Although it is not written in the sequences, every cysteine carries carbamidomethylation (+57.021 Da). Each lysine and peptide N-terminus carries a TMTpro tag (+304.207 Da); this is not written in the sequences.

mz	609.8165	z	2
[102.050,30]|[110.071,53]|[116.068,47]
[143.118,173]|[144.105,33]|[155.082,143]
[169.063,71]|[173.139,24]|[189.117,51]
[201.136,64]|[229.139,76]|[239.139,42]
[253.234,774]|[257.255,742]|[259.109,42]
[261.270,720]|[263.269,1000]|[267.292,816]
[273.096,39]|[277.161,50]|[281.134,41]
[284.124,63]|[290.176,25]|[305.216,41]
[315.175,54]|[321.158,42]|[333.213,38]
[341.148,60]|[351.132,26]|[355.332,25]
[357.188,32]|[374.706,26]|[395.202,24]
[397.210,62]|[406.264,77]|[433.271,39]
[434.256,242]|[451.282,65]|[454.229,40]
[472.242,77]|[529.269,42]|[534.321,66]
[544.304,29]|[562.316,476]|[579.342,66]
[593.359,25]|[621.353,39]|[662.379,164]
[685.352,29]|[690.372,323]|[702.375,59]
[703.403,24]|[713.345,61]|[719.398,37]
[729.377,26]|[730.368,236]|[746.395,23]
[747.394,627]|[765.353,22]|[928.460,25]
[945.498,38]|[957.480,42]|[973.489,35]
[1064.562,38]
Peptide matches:
* EQQGPEGGI (0.99)
Molecular formula: C45[13C]7H84N12[15N]2O19
Mass error: -2.3 ppm
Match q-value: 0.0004
Taxon: Cricetulus griseus
Order not fixed by the main ion series: P5-E6, G7-I9
Peak identities:
- 284.124: int(GPE)
- 305.216: intact tag
- 406.264: a1+
- 434.256: b1+
- 454.229: y5-H2O+
- 472.242: y5+
- 534.321: a2+
- 544.304: b2-H2O+
- 562.316: b2+
- 662.379: a3+
- 690.372: b3+
- 719.398: a4+
- 729.377: b4-H2O+
- 730.368: b4-NH3+
- 747.394: b4+
- 945.498: a6+
- 973.489: b6+

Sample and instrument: The sample is from Cricetulus griseus. The sample: run type: fraction series; strain: CHO-K1 GS; material: cells; extract: tryptic peptides, high pH reversed-phase fraction; fraction: fraction 1. The digest was prepared with trypsin. Recorded on timsTOF Pro.